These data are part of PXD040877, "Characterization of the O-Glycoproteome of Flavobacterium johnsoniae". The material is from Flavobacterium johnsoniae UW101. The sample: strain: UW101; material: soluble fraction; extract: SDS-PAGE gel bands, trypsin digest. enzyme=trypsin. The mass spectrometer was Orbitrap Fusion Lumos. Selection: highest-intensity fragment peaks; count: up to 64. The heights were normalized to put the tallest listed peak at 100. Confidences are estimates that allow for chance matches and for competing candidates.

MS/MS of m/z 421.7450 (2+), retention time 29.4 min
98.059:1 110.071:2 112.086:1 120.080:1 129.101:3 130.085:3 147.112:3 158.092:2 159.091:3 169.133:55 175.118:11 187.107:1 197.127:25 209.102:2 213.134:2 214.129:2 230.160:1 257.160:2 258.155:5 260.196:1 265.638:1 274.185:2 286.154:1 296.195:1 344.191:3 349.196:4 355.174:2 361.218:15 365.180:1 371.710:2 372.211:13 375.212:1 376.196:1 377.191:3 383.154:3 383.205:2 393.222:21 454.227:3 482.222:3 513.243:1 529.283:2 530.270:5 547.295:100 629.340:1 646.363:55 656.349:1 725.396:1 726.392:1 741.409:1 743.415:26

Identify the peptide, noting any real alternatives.
1. VPVWSVR | 0.99

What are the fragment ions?
547.295 y4
646.363 y5
169.133 a2
743.415 y6
197.127 b2
361.218 y3
372.211 y6++
175.118 y1
530.270 y4-NH3
344.191 y3-NH3
159.091 immonium W
257.160 y2-NH3
383.205 int PVW
274.185 y2
529.283 y4-H2O
158.092 y1-NH3
265.638 y4-NH3++
286.154 int VW
726.392 y6-NH3
296.195 b3
187.107 int SV
629.340 y5-NH3
112.086 immonium R-NH3

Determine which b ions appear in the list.
b2 and b3.